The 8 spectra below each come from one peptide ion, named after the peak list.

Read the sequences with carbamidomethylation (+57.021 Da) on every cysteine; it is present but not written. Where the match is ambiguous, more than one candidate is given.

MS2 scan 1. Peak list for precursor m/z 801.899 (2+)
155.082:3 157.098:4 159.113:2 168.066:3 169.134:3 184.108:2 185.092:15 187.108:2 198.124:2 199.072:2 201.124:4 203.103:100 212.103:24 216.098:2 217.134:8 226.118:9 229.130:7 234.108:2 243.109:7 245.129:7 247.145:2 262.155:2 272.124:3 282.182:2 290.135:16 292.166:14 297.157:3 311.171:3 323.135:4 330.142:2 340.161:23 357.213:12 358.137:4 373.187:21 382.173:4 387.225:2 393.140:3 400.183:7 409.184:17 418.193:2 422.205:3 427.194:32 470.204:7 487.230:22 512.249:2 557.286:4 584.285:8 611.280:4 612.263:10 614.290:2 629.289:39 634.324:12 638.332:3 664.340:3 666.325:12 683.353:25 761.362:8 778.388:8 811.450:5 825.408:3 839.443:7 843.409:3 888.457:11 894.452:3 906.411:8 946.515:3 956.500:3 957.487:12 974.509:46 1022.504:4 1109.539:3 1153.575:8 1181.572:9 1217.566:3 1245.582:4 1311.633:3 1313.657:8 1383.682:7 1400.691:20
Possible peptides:
#1 YKPFQNPVPNQSPS	99%
Calculated mass: 1601.7838 Da; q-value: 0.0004
Annotated peaks:
- 184.11: int NP-CO
- 185.09: y2-H2O
- 203.10: y2
- 212.10: int NP
- 216.10: int QS
- 217.13: int PF-CO
- 243.11: int QN
- 245.13: int PF
- 272.12: y3-H2O
- 290.14: y3
- 292.17: b2
- 311.17: int NPV
- 330.14: int NQS
- 340.16: int QNP
- 373.19: int PFQ
- 400.18: y4-H2O
- 418.19: y4
- 427.19: int PNQS
- 487.23: int PFQN
- 584.29: int PFQNP
- 611.28: y6-H2O
- 612.26: y6-NH3
- 629.29: y6
- 664.34: b5
- 683.35: int PFQNPV
- 761.36: b6-NH3
- 778.39: b6
- 825.41: y8
- 946.52: a8
- 956.50: b8-H2O
- 957.49: b8-NH3
- 974.51: b8
- 1311.63: y12
- 1313.66: b11
- 1400.69: b12

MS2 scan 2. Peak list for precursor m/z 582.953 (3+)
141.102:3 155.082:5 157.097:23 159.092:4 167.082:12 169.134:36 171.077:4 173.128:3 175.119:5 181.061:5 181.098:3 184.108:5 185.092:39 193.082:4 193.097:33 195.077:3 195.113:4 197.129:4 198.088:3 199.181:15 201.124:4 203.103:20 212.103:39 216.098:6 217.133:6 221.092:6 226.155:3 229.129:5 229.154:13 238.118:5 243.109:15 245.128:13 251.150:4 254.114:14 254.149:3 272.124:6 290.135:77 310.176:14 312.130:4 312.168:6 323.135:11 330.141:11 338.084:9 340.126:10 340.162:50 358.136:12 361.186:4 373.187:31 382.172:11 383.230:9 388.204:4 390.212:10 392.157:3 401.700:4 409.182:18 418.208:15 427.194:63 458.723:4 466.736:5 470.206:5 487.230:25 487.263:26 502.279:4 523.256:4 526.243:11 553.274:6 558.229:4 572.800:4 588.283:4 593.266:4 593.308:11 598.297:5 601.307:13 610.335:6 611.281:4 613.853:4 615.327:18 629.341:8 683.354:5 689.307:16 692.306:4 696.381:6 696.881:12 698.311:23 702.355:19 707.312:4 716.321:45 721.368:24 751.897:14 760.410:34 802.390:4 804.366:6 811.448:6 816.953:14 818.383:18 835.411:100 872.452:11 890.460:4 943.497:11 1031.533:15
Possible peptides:
#1 GYKPFQNPVPNQSPSS	99%
Calculated mass: 1745.8373 Da; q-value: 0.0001
Annotated peaks:
- 193.08: y2
- 193.10: a2
- 221.09: b2
- 272.12: y3-H2O
- 290.14: y3
- 312.13: int NQS-H2O
- 330.14: int NQS
- 340.16: int QNP
- 361.19: b6++
- 373.19: int PFQ
- 418.21: b7++
- 427.19: int PNQS
- 466.74: b8++
- 487.23: int PFQN
- 593.31: b5
- 611.28: int PNQSPS
- 683.35: int PFQNPV
- 698.31: y7-H2O
- 716.32: y7
- 721.37: b6
- 818.38: b7-NH3
- 835.41: b7
- 1031.53: b9

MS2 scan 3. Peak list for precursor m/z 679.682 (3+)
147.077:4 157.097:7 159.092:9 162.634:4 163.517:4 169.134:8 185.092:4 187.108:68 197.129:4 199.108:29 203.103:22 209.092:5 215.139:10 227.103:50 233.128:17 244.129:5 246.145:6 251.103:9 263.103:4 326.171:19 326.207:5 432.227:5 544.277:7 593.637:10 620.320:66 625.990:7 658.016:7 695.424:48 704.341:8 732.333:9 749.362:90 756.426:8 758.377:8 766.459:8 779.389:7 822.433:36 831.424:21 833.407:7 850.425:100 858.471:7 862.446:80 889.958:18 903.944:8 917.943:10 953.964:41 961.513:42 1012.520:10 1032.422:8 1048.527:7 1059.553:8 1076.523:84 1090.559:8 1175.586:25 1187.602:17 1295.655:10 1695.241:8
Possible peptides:
#1 VGTARYMAPEVLESRMNL	99%
Calculated mass: 2036.0183 Da; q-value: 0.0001
Annotated peaks:
- 157.10: b2
- 199.11: int PE-CO
- 209.09: int PE-H2O
- 227.10: int PE
- 246.15: y2
- 326.17: int PEV
- 620.32: y5
- 732.33: y6-NH3
- 749.36: y6
- 779.39: b7
- 822.43: a8
- 850.43: b8
- 862.45: y7
- 961.51: y8
- 1048.53: a10
- 1076.52: b10
- 1090.56: y9
- 1175.59: b11
- 1187.60: y10

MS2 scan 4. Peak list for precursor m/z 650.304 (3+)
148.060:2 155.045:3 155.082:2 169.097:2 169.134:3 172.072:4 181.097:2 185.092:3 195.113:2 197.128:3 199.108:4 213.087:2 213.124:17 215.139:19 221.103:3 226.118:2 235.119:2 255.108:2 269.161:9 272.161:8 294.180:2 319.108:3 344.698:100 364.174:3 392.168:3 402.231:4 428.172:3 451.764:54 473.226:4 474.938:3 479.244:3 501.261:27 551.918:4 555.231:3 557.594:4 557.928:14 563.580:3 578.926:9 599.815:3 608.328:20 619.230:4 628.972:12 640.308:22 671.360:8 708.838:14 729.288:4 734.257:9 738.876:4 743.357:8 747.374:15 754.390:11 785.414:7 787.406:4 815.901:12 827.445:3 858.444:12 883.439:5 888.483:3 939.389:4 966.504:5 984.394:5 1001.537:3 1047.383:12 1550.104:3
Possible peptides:
#1 GNM[Oxidation]HYDTPDIRRFDPV	90%
Calculated mass: 1947.8897 Da; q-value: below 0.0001
Annotated peaks:
- 155.05: b2-NH3
- 172.07: b2
- 197.13: y2-H2O
- 215.14: y2
- 255.11: b3-CH4SO
- 319.11: b3
- 392.17: b4-CH4SO
- 451.76: y7++
- 555.23: b5-CH4SO
- 599.82: y10-NH3++
- 608.33: y10++
- 619.23: b5
- 628.97: parent-CH4SO+++
- 734.26: b6
- 747.37: y12++
- 815.90: y13++
- 1047.38: b9

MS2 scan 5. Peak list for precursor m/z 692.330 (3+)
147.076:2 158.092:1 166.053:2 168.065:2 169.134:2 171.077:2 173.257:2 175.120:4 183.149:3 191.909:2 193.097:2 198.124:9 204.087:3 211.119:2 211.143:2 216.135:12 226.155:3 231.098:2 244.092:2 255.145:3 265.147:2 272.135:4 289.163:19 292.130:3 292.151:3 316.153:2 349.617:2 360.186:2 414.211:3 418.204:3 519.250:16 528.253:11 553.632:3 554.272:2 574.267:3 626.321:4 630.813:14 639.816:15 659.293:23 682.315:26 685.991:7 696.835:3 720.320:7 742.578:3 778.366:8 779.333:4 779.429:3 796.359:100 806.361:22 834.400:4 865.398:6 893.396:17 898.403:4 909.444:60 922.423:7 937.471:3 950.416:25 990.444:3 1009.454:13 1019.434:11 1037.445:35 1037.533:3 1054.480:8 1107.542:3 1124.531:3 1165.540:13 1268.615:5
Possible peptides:
#1 AARDNMFSGSKINYTEDR	90%
Calculated mass: 2073.9538 Da; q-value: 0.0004
Annotated peaks:
- 158.09: y1-NH3
- 175.12: y1
- 272.14: y2-H2O
- 292.13: int FSG
- 360.19: int SGSK
- 414.21: b4
- 528.25: b5
- 554.27: y9-H2O++
- 574.27: b11-H2O++
- 630.81: b12-H2O++
- 639.82: b12++
- 659.29: b6
- 696.84: b13++
- 778.37: b14++
- 779.33: y6-H2O
- 806.36: b7
- 865.40: a8
- 893.40: b8
- 922.42: a9
- 950.42: b9
- 1009.45: a10
- 1019.43: b10-H2O
- 1037.45: b10
- 1107.54: y9-H2O
- 1165.54: b11

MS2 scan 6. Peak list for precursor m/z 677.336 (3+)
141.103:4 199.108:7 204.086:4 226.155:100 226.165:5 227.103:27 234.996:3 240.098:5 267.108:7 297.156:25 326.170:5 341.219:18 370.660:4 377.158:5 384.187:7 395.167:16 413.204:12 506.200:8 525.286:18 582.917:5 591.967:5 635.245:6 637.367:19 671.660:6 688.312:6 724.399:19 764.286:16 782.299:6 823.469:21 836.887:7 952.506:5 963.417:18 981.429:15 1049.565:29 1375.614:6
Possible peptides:
#1 EQHEEEKAPEVSPAQPKP	90%
Calculated mass: 2028.9752 Da; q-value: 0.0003
Annotated peaks:
- 199.11: int PE-CO
- 226.16: y2-H2O
- 227.10: int PE
- 240.10: b2-H2O
- 267.11: int HE
- 297.16: int PAQ
- 326.17: int PEV
- 341.22: y3
- 377.16: b3-H2O
- 384.19: int SPAQ
- 395.17: b3
- 413.20: int PEVS
- 506.20: b4-H2O
- 525.29: y10++
- 635.25: b5-H2O
- 637.37: y6
- 671.66: parent-NH3+++
- 688.31: b12-H2O++
- 724.40: y7
- 764.29: b6-H2O
- 782.30: b6
- 823.47: y8
- 952.51: y9
- 963.42: b8-H2O
- 981.43: b8
- 1049.57: y10
- 1375.61: b12-H2O

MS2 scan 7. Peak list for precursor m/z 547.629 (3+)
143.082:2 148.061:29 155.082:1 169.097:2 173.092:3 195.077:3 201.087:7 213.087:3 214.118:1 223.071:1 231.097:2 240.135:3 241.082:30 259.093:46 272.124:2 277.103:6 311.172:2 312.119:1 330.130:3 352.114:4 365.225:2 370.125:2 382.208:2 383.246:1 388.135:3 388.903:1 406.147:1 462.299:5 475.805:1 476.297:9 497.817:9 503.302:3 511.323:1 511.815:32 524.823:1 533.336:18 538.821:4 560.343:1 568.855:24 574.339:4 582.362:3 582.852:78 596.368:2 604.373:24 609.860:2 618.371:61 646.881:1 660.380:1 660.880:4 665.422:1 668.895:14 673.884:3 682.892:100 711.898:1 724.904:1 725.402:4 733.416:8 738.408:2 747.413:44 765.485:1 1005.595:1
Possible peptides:
#1 KRRAVATPAAAAAEEE	90%
Calculated mass: 1639.8642 Da; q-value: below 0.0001
Annotated peaks:
- 143.08: int AA
- 148.06: y1
- 155.08: int AT-H2O
- 169.10: int PA
- 173.09: int AT
- 201.09: int AE
- 214.12: int AAA
- 240.14: int PAA
- 259.09: y2-H2O
- 272.12: int AAE
- 277.10: y2
- 311.17: int PAAA
- 312.12: int AEE-H2O
- 330.13: int AEE
- 382.21: int PAAAA
- 383.25: b7-H2O++
- 388.14: y3-H2O
- 406.15: y3
- 476.30: b9++
- 503.30: b10-NH3++
- 511.82: b10++
- 538.82: b11-NH3++
- 574.34: b12-NH3++
- 582.85: b12++
- 609.86: b13-NH3++
- 618.37: b13++
- 665.42: b6-NH3
- 673.88: b14-H2O++
- 682.89: b14++
- 738.41: b15-H2O++
- 747.41: b15++
- 765.49: b7-H2O
- 1005.60: b10-NH3

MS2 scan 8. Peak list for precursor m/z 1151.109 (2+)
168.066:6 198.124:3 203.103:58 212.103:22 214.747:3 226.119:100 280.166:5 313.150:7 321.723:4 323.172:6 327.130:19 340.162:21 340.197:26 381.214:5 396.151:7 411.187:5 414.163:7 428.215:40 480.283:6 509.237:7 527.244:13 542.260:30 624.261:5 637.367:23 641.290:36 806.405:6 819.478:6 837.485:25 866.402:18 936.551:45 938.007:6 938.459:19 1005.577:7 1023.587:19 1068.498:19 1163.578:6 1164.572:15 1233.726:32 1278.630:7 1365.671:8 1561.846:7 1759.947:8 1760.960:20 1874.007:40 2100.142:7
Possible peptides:
#1 PNKPTVTVVSPLPNDSINPQPS	90%
Calculated mass: 2300.2012 Da; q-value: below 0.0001
Annotated peaks:
- 198.12: int PQ-CO
- 203.10: y2
- 212.10: b2
- 226.12: int PQ
- 313.15: y3-H2O
- 323.17: b3-NH3
- 327.13: int PND
- 340.16: int NPQ
- 340.20: b3
- 411.19: y4-NH3
- 414.16: int PNDS
- 428.22: y4
- 527.24: int PNDSI
- 542.26: y5
- 637.37: b6
- 641.29: int PNDSIN
- 819.48: b8-H2O
- 837.49: b8
- 936.55: b9
- 1005.58: b10-H2O
- 1023.59: b10
- 1068.50: y10
- 1163.58: y11-H2O
- 1233.73: b12
- 1278.63: y12
- 1365.67: y13
- 1759.95: b17
- 1874.01: b18

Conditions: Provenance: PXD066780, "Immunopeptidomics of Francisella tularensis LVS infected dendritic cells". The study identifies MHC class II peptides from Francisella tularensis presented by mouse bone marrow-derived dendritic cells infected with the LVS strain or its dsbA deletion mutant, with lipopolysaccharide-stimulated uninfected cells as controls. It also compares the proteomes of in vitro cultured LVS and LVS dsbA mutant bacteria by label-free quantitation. No enzymatic digestion preceded the measurement of these peptides. Instrument of acquisition: Q Exactive.